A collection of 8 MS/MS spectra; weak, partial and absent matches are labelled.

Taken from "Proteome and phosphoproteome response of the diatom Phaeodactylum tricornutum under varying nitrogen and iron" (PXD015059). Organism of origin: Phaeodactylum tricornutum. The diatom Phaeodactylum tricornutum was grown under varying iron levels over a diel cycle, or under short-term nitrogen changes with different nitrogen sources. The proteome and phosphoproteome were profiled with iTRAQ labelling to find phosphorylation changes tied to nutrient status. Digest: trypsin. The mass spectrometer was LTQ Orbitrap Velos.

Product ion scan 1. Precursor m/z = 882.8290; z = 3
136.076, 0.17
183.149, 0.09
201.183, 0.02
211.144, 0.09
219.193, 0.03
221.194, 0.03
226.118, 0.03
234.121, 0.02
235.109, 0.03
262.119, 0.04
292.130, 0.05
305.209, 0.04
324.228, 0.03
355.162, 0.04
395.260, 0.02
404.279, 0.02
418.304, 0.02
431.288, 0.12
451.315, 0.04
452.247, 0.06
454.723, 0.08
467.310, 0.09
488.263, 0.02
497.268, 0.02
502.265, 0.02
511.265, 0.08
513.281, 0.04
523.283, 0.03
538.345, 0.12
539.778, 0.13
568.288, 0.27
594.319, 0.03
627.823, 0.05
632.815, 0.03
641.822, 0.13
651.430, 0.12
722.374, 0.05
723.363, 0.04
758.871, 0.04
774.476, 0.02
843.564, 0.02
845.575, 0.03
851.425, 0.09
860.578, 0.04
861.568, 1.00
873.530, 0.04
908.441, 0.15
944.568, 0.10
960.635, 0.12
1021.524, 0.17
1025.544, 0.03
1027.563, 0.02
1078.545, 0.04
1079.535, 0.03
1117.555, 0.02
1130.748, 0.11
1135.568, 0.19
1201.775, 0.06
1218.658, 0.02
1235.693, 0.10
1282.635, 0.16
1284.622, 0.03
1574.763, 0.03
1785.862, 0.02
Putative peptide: not identified
Precursor neutral mass: 2645.465 Da

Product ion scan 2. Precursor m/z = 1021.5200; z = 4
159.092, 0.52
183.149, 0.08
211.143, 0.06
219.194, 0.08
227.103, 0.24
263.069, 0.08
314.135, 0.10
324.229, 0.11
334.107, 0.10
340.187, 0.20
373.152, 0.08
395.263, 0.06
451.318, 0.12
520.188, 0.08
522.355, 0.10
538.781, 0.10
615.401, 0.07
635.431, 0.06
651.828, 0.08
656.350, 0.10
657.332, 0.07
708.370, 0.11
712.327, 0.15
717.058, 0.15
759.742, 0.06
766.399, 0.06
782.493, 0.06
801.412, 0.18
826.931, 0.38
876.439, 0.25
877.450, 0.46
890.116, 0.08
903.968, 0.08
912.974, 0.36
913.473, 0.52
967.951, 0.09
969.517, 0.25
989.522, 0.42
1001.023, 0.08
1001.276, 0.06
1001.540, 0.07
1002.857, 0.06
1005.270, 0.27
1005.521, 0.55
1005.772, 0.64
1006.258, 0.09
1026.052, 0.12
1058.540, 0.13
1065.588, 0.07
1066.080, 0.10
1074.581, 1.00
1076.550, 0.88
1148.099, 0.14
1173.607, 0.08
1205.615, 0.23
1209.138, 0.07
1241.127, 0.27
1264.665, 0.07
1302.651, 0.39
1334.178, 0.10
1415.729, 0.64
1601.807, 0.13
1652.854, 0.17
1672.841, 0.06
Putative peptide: (itraq8)-STYGYLSPELWADM(ox)PLLATPYQEHTDFLAK(itraq8) picked at isotope +1 (prob. 98%)
Theoretical neutral mass: 4081.0644 Da
Backbone bonds with an ion: 21 of 29
Precursor neutral mass: 4082.051 Da (M+1 peak)
Peaks accounted for: 1074.581 y16^2, 1076.550 b7, 1005.772 p-64^4 2nd isotope, 1415.729 b10, 1005.521 p-64^4 isotope, 159.092 Imm-W, 913.473 y13^2 isotope, 877.450 y12^2, 989.522 b6, 1302.651 b9, 826.931 y11^2, 912.974 y13^2, 1005.270 p-64^4, 1241.127 y19^2, 876.439 b5, 969.517 y14^2, 227.103 internal PE, 1205.615 y18^2, 340.187 internal PEL, 1652.854 y11, 712.327 internal PELWAD, 1148.099 y17^2, 1058.540 b7-18, 1601.807 b11, 1026.052 y15^2, 451.318 y1, 324.229 internal PLL, 522.355 y2, 656.350 b3, 334.107 internal ADM(ox), 314.135 internal SPE, 1066.080 y16-17^2, 1334.178 y20^2, 520.188 internal WADM(ox), 1173.607 b8, 903.968 y13-18^2, 183.149 internal PL-28, 263.069 internal DM(ox), 373.152 internal WAD, 1264.665 y8, 1065.588 y16-18^2, 1209.138 y19-64^2, 635.431 y3, 395.263 internal PLLA, 1672.841 b12, 211.143 internal PL, 782.493 y4, 1002.857 y23^3

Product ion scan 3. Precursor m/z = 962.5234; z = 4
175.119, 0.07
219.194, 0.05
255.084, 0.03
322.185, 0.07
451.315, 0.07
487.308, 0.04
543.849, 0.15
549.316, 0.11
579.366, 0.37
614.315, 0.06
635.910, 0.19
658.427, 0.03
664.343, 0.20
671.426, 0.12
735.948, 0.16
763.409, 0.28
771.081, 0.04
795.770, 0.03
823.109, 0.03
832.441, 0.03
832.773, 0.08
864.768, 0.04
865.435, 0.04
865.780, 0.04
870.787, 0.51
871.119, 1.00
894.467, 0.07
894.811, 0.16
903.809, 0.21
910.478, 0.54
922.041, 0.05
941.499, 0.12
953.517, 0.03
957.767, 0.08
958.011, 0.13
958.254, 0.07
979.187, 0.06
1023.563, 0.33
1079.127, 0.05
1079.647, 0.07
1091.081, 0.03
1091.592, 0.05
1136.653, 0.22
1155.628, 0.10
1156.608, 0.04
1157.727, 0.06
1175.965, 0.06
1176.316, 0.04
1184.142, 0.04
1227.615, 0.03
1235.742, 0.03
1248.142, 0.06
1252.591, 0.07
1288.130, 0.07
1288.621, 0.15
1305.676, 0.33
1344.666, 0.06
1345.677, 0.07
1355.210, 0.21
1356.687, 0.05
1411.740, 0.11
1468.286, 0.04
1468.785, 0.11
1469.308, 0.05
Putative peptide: (itraq8)-ARVALTGLAIAEYFRDEEGQDVLLFVDNIFR picked at isotope +2 (prob. 99%)
Theoretical neutral mass: 3844.0466 Da
Backbone bonds with an ion: 19 of 30
Precursor neutral mass: 3846.064 Da (M+2 peak)
Peaks accounted for: 871.119 b21^3 isotope, 910.478 y7, 870.787 b21^3, 579.366 b9^2, 1023.563 y8, 1305.676 b21^2, 763.409 y6, 1136.653 y9, 903.809 b22^3, 1355.210 b22^2, 664.343 y5, 635.910 b10^2, 735.948 b12^2, 1288.621 y21^2 isotope, 543.849 b8^2, 958.011 p-17^4 isotope, 941.499 b23^3, 671.426 b11^2, 1411.740 b23^2, 549.316 y4, 1468.785 b24^2 isotope, 1155.628 b18^2, 957.767 p-17^4, 832.773 b20^3 isotope, 175.119 y1, 958.254 p-17^4 2nd isotope, 322.185 y2, 1252.591 y20^2, 1288.130 y21^2, 1248.142 b20^2, 1344.666 y22^2, 979.187 b24^3, 1157.727 b9, 1091.592 b17^2 isotope, 1468.286 b24^2, 487.308 b7^2, 1184.142 b19^2, 832.441 b20^3, 1091.081 b17^2

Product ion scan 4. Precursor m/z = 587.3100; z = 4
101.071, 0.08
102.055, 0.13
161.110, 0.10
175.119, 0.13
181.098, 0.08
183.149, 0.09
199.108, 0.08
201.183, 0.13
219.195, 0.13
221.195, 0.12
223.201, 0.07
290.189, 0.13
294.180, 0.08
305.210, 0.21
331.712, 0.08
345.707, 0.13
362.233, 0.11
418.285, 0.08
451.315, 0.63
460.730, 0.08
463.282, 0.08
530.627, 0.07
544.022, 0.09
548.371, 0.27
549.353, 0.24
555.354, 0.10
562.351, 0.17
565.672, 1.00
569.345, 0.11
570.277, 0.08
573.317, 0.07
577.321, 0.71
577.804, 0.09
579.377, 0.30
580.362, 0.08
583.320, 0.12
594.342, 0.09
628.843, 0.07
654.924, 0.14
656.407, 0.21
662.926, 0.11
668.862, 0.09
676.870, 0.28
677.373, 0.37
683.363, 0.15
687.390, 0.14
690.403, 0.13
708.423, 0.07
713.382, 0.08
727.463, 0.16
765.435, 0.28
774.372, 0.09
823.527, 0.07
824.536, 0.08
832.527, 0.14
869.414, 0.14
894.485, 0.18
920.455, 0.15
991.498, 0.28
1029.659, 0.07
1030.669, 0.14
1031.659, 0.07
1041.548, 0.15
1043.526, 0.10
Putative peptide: (itraq8)-GTNIDDAPTIFEGEQK(itraq8) picked at isotope +3 (prob. 99%)
Theoretical neutral mass: 2342.2215 Da
Backbone bonds with an ion: 12 of 15
Precursor neutral mass: 2345.211 Da (M+3 peak)
Peaks accounted for: 577.321 b3, 451.315 y1, 677.373 y9^2 isotope, 579.377 y2, 765.435 y4, 676.870 y9^2, 991.498 b7, 305.210 whole tag, 894.485 y5, 562.351 y2-17, 1041.548 y6, 920.455 b6, 690.403 b4, 345.707 y3-18^2, 102.055 Imm-E, 290.189 y2^2, 362.233 b1, 101.071 Imm-Q, 463.282 b2, 708.423 y3

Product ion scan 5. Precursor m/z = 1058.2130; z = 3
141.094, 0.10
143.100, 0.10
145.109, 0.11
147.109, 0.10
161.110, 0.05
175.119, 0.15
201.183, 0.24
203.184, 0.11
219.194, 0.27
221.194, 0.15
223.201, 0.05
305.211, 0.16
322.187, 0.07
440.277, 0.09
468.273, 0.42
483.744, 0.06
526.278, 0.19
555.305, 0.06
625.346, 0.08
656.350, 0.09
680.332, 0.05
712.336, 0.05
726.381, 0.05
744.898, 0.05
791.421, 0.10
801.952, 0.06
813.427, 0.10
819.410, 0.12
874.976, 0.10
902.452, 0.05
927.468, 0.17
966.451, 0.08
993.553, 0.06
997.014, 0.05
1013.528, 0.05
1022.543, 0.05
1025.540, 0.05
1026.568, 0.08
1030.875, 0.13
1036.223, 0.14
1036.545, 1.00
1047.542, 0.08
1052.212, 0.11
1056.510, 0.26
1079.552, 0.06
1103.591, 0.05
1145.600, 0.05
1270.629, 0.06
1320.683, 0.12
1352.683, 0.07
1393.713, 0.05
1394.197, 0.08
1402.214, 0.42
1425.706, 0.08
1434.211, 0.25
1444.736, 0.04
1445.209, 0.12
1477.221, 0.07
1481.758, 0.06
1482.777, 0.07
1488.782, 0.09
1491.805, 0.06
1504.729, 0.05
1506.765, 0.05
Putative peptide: (itraq8)-YSTYM(ox)LTNEFLK(itraq8)ENSTVGFFR picked at isotope +1 (prob. 85%); else (itraq8)-YSTYM(ox)LTN(deam)EFLK(itraq8)ENSTVGFFR (prob. 10%)
Theoretical neutral mass: 3170.6208 Da
Backbone bonds with an ion: 16 of 20
Precursor neutral mass: 3171.617 Da (M+1 peak)
Peaks accounted for, assuming the first: 1036.545 p-64^3, 468.273 b1, 1056.510 y9, 526.278 y4, 927.468 y8, 305.211 whole tag, 175.119 y1, 819.410 b4, 1320.683 y20-64^2, 1052.212 p-17^3, 813.427 y7, 874.976 y12^2, 791.421 a4, 440.277 a1, 656.350 b3, 1488.782 y10, 625.346 y5, 1425.706 b19^2, 966.451 b5, 322.187 y2, 1352.683 y20^2, 1079.552 b6, 555.305 b2, 744.898 y10^2, 902.452 b5-64, 726.381 y6, 1103.591 y16^2

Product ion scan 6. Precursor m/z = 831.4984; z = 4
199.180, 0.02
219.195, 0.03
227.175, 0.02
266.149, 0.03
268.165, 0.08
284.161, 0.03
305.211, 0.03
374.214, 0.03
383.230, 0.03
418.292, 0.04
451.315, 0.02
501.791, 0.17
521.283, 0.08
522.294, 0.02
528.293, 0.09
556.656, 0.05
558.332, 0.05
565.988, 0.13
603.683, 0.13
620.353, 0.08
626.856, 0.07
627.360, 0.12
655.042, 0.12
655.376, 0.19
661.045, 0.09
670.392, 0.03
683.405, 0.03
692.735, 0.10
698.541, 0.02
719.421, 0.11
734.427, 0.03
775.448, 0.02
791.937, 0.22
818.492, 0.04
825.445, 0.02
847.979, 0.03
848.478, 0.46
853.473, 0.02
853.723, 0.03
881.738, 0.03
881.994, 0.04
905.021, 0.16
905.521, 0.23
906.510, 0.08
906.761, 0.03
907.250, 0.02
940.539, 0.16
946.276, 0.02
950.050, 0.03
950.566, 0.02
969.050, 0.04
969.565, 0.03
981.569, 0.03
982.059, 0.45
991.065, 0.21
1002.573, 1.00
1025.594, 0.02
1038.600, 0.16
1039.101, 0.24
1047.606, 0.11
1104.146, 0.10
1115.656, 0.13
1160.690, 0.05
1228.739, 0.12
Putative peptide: (itraq8)-LK(itraq8)NM(ox)DLQDIIATLILPSVVVFAAGR picked at isotope +1 (prob. 99%)
Theoretical neutral mass: 3320.9355 Da
Backbone bonds with an ion: 17 of 24
Precursor neutral mass: 3321.964 Da (M+1 peak)
Peaks accounted for: 1002.573 y10, 848.478 b9^2, 982.059 b12-18^2, 1039.101 b13-17^2, 905.521 y9, 791.937 b8^2, 991.065 b12^2, 501.791 y10^2, 940.539 b11^2, 905.021 b10^2, 1038.600 b13-18^2, 1115.656 y11, 1228.739 y12, 719.421 y7, 1047.606 b13^2, 1104.146 b14^2, 620.353 y6, 521.283 y5, 558.332 y11^2, 1160.690 b15^2, 818.492 y8, 418.292 b1, 266.149 internal PSV-18, 670.392 b6^2, 284.161 internal PSV, 374.214 y4, 383.230 internal PSVV, 734.427 b7^2, 305.211 whole tag, 227.175 internal II, 199.180 internal II-28

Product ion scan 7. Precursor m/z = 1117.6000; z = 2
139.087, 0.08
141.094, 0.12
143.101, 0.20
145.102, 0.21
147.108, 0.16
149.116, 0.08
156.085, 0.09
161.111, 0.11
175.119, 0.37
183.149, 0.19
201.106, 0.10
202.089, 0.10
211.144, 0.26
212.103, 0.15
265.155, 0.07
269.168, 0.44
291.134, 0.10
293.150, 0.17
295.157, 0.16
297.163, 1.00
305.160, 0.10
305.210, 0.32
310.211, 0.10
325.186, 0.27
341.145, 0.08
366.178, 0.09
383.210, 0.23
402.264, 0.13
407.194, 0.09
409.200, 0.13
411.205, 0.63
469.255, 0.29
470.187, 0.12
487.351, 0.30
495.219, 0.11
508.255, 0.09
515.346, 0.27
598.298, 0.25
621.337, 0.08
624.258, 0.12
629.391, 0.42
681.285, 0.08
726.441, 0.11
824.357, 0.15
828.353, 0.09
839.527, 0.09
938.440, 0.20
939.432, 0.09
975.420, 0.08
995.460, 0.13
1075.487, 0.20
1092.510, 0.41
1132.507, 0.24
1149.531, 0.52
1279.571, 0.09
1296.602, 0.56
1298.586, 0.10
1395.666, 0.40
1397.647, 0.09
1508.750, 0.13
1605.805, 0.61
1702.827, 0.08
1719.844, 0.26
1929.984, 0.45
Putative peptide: (itraq8)-PINPIVFGPGPNEEFFR (prob. 99%)
Theoretical neutral mass: 2233.1838 Da
Backbone bonds with an ion: 13 of 16
Precursor neutral mass: 2233.185 Da
Peaks accounted for: 1605.805 y14, 1296.602 y11, 1149.531 y10, 629.391 b3, 1092.510 y9, 1395.666 y12, 175.119 y1, 305.210 whole tag, 487.351 a2, 469.255 y3, 325.186 internal INP, 515.346 b2, 211.144 internal PI, 1719.844 y15, 598.298 y4, 1132.507 y10-17, 1075.487 y9-17, 938.440 y7, 183.149 internal PI-28, 212.103 internal NP, 824.357 y6-17, 402.264 b1, 1508.750 y13, 995.460 y8, 624.258 internal PGPNEE, 470.187 internal PNEE, 726.441 b4, 495.219 internal PGPNE, 305.160 y2-17, 310.211 internal PIV, 366.178 internal PGPN, 1279.571 y11-17, 839.527 b5, 1702.827 y15-17, 341.145 internal PNE

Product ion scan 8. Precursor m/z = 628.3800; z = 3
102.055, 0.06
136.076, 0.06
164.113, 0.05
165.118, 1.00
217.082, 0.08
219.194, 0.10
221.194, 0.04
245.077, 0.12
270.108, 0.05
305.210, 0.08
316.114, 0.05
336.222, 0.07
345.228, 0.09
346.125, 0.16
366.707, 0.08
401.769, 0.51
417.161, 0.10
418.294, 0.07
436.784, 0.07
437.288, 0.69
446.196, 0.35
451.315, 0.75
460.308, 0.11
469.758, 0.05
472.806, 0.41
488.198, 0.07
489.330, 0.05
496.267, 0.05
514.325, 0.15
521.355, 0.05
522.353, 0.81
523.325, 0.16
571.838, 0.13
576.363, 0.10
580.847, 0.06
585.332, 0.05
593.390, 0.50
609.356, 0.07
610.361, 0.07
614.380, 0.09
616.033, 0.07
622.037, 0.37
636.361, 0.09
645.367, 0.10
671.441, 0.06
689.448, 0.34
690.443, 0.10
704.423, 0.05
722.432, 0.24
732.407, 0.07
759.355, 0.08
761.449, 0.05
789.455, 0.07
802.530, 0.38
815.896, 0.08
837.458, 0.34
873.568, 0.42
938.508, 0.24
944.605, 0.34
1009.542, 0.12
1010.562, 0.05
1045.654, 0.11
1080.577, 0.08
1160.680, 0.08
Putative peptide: (itraq8)-LASILAATN(deam)EAAK(itraq8) picked at isotope +1 (prob. 90%)
Theoretical neutral mass: 1881.1033 Da
Backbone bonds with an ion: 12 of 12
Precursor neutral mass: 1882.118 Da (M+1 peak)
Peaks accounted for: 522.353 y2, 451.315 y1, 593.390 y3, 873.568 b6, 802.530 b5, 622.037 p-18^3, 689.448 b4, 944.605 b7, 837.458 y5, 938.508 y6, 722.432 y4, 346.125 internal TN(deam)E, 245.077 internal N(deam)E, 1009.542 y7, 1045.654 b8, 645.367 y10-17^2, 576.363 b3, 417.161 internal ATN(deam)E, 1160.680 b9, 1080.577 y8, 305.210 whole tag, 217.082 internal TN(deam), 418.294 b1, 102.055 Imm-E, 671.441 b4-18, 489.330 b2, 704.423 y4-18, 496.267 y7-18^2, 316.114 internal N(deam)EA, 469.758 y6^2